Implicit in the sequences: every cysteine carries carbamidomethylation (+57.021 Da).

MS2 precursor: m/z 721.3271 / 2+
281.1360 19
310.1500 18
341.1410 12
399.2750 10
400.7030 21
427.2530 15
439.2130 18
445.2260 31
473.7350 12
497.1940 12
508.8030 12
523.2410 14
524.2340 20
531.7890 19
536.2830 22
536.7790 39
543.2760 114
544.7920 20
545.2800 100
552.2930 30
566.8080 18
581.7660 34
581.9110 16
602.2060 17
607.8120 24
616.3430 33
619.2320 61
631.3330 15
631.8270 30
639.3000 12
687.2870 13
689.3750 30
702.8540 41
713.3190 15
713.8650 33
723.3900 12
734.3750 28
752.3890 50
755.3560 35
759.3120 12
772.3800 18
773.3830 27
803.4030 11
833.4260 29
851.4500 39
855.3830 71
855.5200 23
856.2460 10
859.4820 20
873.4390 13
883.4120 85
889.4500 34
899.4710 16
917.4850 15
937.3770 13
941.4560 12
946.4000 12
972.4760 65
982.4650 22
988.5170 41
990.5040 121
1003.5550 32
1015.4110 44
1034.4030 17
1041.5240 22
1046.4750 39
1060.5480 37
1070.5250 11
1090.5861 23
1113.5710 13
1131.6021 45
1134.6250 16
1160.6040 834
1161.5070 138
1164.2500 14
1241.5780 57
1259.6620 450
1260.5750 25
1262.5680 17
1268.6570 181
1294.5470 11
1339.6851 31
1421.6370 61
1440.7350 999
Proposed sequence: KLDGEPDQYDVY
Confidence: 0.70
Alternative assignments: something else, 0.30
Precursor neutral mass: 1440.640 Da
Peaks accounted for: b5 at 543.2760, b7 +PD at 755.3560, b8 +Q at 883.4120, b9 +Y at 1046.4750, b10 +D at 1161.5070, b11 +V at 1260.5750

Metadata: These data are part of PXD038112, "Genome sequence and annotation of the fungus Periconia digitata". The sample originates from Periconia digitata. Conditions of this sample: strain: Y3 (CNCM I-4278); material: mycelium. Digestion protease: trypsin. Data were collected on timsTOF Pro.